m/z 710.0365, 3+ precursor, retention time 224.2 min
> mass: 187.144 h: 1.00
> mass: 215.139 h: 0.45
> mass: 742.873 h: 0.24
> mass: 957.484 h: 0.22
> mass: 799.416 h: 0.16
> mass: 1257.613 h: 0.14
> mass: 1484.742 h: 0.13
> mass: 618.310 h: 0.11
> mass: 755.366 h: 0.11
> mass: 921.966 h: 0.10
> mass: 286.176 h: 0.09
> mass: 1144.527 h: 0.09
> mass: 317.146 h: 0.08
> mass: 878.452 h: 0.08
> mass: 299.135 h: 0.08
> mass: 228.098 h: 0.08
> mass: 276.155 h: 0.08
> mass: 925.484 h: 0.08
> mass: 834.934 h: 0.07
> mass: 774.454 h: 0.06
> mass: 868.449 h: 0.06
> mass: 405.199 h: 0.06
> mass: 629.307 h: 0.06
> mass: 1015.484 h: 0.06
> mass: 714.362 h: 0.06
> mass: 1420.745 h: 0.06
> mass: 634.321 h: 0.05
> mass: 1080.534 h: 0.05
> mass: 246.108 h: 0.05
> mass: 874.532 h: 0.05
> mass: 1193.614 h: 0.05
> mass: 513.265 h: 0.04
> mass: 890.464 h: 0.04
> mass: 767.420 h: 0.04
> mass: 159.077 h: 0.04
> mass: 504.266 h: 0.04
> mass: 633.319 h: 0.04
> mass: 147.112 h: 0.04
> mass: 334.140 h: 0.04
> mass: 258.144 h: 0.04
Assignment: TLASSAIGGILEM[Oxidation]IHNVEEK 0.99
Calculated monoisotopic mass: 2127.0882 Da | Mass error: -0.2 ppm | Bonds covered: 17 of 19 | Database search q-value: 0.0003 | Neutral mass: 2127.088 Da | Order not shown by the fragments: T1-L2, G9-I10
Fragment ions:
147.112	y1
159.077	internal AS
187.144	a2
215.139	b2
228.098	internal ASS-H2O
246.108	internal ASS
258.144	y2-H2O
276.155	y2
286.176	b3
317.146	internal ASSA
405.199	y3
504.266	y4
513.265	b6-H2O
618.310	y5
629.307	y10^2
714.362	y12^2
742.873	y13^2
755.366	y6
767.420	y14-CH4SO^2
799.416	y14^2
834.934	y15^2
868.449	y7
878.452	y16^2
921.966	y17^2
925.484	y18-CH4SO^2
957.484	y18^2
1015.484	y8
1080.534	y9-CH4SO
1144.527	y9
1193.614	y10-CH4SO
1257.613	y10
1420.745	y13-CH4SO
1484.742	y13

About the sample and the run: Conditions of this sample: organism: Synechococcus; treatment: cyanophage infection. The peptides result from digestion with trypsin. Data were collected with HCD fragmentation on Q Exactive.